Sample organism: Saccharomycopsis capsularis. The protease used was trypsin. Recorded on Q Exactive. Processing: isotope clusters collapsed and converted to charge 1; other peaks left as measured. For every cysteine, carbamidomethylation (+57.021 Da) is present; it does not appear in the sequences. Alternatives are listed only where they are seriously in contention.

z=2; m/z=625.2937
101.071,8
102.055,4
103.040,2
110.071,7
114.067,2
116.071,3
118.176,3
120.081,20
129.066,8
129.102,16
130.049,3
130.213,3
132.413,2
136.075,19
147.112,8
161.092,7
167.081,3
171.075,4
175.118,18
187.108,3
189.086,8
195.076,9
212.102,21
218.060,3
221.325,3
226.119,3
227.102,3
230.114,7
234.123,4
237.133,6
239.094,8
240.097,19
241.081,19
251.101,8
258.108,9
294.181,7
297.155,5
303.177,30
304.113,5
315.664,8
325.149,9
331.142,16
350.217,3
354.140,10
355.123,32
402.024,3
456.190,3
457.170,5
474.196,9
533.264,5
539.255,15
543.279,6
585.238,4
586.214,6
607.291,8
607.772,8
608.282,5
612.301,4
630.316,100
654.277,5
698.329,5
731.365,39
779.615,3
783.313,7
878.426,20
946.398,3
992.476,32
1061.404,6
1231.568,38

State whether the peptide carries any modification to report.
No, none to report.

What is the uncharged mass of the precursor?
That works out to 1248.573 Da: (m/z − 1.00728) × 2.

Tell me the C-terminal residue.
Arginine, written R.

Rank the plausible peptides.
QENFTPTEQR
Confidence in the match: 99%

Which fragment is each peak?
175.118 y1 | 303.177 y2 | 533.264 y4 | 630.316 y5 | 315.664 y5^2 | 731.365 y6 | 878.426 y7 | 992.476 y8 | 258.108 b2 | 612.301 y5-H2O | 240.097 b2-H2O | 241.081 b2-NH3 | 354.140 b3-H2O | 355.123 b3-NH3 | 101.071 a1 | 230.114 a2 | 102.055 E immonium | 120.081 F immonium

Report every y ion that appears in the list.
y1, y2, y4, y5, y6, y7 and y8.

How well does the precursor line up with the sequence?
That is an error of -0.5 ppm, since the calculated m/z is 625.2940.

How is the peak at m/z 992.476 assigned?
The peak at m/z 992.476 is assigned to y8, which represents the last 8 residues (NFTPTEQR), charge 1+.